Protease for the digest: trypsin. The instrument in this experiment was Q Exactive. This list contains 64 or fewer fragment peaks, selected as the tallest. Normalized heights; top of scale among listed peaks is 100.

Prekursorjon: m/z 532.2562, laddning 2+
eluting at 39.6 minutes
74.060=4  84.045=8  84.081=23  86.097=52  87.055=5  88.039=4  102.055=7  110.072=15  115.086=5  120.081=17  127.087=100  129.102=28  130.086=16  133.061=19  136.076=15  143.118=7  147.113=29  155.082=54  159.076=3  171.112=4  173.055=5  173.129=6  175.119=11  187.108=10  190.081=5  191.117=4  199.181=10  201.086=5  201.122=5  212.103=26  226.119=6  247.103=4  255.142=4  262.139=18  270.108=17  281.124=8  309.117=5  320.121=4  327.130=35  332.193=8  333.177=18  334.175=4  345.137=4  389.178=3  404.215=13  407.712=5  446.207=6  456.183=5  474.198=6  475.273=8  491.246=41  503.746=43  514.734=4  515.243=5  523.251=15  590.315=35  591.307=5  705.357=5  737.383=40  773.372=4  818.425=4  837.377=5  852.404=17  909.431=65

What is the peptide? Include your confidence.
GPGDFVSAADK - 0.99

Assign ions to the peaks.
- 147.11: y1
- 262.14: y2
- 333.18: y3
- 404.22: y4
- 491.25: y5
- 590.32: y6
- 737.38: y7
- 852.40: y8
- 909.43: y9
- 503.75: y10++
- 155.08: b2
- 212.10: b3
- 327.13: b4
- 474.20: b5
- 129.10: y1-H2O
- 130.09: y1-NH3
- 309.12: b4-H2O
- 456.18: b5-H2O
- 127.09: a2
- 523.25: prec-H2O++
- 159.08: SA internal
- 173.06: GD internal
- 187.11: VS internal
- 270.11: PGD internal
- 334.18: FVS internal
- 84.08: imm. K-NH3
- 88.04: imm. D
- 120.08: imm. F

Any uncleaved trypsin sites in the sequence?
None.

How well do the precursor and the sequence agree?
Theoretical m/z 532.2564; mass error -0.3 ppm.